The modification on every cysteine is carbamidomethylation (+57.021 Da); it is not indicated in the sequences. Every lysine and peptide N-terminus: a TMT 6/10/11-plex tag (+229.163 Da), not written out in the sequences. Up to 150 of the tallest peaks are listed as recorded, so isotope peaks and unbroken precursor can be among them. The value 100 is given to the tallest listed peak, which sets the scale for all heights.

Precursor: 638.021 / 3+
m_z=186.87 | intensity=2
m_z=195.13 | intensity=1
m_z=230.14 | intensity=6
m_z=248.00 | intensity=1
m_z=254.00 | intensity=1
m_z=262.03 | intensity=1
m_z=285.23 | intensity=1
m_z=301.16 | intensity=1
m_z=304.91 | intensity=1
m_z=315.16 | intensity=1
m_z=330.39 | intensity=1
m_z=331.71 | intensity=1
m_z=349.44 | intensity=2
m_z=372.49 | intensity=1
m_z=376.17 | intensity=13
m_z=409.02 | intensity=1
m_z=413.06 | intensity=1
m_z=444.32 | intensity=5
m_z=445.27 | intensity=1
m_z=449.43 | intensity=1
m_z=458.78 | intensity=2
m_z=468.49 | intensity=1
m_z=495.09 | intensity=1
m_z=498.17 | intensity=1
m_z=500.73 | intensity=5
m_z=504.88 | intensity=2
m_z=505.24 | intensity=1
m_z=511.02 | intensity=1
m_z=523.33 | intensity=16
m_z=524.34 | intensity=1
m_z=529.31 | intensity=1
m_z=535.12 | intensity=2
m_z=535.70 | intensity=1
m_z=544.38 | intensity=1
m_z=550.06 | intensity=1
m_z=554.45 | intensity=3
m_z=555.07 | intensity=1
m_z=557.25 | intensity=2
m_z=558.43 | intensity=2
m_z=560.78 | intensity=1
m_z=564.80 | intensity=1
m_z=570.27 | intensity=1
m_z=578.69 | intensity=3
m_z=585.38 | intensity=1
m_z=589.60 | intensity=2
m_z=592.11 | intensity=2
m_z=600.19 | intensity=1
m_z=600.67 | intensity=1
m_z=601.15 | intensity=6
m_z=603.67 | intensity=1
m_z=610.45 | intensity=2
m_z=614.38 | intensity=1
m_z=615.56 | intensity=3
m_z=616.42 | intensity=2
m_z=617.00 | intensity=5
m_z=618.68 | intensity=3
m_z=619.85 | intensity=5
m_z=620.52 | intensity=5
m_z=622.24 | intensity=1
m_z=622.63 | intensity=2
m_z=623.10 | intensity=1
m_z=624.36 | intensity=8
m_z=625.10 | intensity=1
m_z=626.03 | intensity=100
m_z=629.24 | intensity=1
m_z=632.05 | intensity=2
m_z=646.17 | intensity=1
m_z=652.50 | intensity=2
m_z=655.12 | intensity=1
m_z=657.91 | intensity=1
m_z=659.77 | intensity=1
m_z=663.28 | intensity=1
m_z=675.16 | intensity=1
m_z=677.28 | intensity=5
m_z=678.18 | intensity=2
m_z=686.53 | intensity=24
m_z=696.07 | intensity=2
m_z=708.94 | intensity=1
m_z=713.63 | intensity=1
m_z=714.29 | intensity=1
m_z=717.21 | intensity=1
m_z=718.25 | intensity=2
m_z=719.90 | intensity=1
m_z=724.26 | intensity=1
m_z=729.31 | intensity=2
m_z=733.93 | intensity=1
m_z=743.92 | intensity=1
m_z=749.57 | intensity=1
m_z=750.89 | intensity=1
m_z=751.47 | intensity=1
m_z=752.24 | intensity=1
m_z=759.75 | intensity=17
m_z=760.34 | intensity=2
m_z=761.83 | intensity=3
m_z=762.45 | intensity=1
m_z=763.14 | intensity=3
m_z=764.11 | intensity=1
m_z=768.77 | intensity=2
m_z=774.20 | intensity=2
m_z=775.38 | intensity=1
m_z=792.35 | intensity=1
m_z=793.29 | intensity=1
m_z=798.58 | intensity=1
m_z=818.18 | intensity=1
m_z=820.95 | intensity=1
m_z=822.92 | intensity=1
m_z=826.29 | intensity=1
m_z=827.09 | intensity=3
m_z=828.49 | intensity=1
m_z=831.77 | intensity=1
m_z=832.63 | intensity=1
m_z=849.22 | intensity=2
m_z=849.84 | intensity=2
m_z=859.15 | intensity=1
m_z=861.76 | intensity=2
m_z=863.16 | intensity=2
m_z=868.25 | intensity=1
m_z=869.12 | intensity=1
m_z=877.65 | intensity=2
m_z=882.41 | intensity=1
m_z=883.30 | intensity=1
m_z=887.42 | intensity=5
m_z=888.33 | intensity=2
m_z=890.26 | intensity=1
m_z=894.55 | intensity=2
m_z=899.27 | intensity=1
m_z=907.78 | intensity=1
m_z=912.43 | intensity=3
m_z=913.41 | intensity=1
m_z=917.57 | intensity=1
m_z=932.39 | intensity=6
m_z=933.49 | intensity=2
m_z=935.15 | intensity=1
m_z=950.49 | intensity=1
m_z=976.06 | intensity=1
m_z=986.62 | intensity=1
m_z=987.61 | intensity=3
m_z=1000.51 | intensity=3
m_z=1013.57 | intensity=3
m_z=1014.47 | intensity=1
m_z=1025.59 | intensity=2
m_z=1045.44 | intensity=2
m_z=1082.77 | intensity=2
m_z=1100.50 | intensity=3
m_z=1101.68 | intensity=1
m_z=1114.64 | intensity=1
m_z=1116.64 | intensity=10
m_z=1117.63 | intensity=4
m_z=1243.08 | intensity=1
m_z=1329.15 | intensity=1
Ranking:
  VDTDNILNSSTFK (high, 90%)
Elemental formula: C78[13C]8H140N18[15N]2O28; Intensity explained: 23%; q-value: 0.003; From protein: C4-dicarboxylate transporter DcuA (dcuA, P0ABN7); Order not fixed by the main ion series: V1-I6, N8-S10
Peak labels:
m/z 376.17: y1
m/z 500.73: b7^2
m/z 523.33: y2
m/z 524.34: y2 13C
m/z 624.36: y3
m/z 632.05: precursor-H2O^3
m/z 686.53: b11-H2O^2
m/z 759.75: b12-H2O^2
m/z 887.42: b6
m/z 888.33: b6 13C
m/z 912.43: y6
m/z 913.41: y6 13C
m/z 1000.51: b7

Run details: Taxonomy: Escherichia coli. The sample: strain: DH5-alpha; material: cell lysate digest; medium: LB broth. The sample was digested using trypsin. The fragmentation method was CID, and the measurements were made on Orbitrap Fusion. Fragments were measured at unit resolution, so match them within 0.5 m/z.